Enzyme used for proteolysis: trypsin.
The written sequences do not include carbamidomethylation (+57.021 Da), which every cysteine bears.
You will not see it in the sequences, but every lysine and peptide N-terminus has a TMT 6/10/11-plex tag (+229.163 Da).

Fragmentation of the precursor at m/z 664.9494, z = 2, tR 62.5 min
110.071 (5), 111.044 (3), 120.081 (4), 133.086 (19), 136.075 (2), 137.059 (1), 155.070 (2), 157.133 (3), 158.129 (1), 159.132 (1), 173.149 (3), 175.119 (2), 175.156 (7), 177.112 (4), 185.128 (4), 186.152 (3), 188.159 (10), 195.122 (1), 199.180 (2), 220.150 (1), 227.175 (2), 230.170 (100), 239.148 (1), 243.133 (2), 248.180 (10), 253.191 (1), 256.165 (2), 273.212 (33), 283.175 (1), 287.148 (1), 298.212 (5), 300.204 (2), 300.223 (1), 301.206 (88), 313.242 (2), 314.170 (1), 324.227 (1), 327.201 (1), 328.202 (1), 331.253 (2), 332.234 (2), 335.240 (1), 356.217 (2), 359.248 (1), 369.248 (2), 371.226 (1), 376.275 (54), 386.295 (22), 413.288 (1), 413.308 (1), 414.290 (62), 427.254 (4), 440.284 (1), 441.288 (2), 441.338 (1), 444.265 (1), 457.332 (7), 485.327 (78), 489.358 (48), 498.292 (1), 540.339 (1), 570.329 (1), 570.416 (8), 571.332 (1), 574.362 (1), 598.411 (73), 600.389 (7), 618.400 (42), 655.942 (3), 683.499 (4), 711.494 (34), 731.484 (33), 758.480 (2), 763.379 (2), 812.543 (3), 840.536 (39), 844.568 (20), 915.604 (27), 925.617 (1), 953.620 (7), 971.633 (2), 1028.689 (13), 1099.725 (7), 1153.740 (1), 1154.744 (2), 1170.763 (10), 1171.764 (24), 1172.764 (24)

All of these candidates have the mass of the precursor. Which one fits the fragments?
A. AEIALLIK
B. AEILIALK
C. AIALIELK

The answer is C. Ion matches (b and y): 6 for A, 6 for B and 14 for C.

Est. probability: 99%
Peak labels: 157.133 = int(IA-CO), 185.128 = int(IA), 199.180 = int(LI-CO), 227.175 = int(LI), 230.170 = intact tag, 243.133 = int(IE), 273.212 = a1, 298.212 = int(IAL), 301.206 = b1, 356.217 = int(LIE), 359.248 = y1-NH3, 376.275 = y1, 386.295 = a2, 414.290 = b2, 427.254 = int(ALIE), 457.332 = a3, 485.327 = b3, 489.358 = y2, 570.416 = a4, 598.411 = b4, 600.389 = y3-H2O, 618.400 = y3, 655.942 = precursor-H2O(2+), 683.499 = a5, 711.494 = b5, 731.484 = y4, 812.543 = a6, 840.536 = b6, 844.568 = y5, 915.604 = y6, 953.620 = b7, 1028.689 = y7